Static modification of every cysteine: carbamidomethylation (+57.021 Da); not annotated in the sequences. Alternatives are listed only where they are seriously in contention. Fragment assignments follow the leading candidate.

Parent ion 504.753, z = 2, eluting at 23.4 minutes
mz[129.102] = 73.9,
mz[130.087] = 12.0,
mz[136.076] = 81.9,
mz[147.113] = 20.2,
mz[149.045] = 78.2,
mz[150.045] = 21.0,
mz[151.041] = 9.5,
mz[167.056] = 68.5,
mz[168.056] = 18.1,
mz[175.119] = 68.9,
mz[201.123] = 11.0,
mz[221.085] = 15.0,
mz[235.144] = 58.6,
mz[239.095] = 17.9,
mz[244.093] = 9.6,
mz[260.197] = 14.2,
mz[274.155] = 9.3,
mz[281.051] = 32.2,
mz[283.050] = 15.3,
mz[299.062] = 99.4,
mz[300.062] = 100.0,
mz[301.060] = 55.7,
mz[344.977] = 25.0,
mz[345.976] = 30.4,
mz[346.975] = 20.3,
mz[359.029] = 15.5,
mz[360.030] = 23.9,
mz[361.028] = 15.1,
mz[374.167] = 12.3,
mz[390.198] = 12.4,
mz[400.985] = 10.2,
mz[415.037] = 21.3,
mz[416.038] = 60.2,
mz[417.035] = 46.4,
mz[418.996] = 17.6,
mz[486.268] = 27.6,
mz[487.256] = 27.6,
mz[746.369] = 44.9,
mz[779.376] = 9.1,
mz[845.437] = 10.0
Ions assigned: 147.113 is y1 +K; 390.198 is y3 +NE; 746.369 is y6 +NEL; 845.437 is y7 +V; 129.102 is y1-H2O; 130.087 is y1-NH3; 235.144 is a2; 136.076 is imm Y
Likeliest peptide: YVNELNEK (0.98)
Calculated monoisotopic mass: 1007.4924 Da; Bonds covered: 4 of 7; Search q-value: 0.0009; Species: Dicentrarchus labrax; Precursor neutral mass: 1007.491 Da; Order not shown by the fragments: N3-L5, N6-E7

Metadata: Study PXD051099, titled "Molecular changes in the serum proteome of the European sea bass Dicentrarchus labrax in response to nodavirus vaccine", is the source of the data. The sample was taken from Dicentrarchus labrax. Protein digestion was performed with trypsin. Recorded on Orbitrap Exploris 480.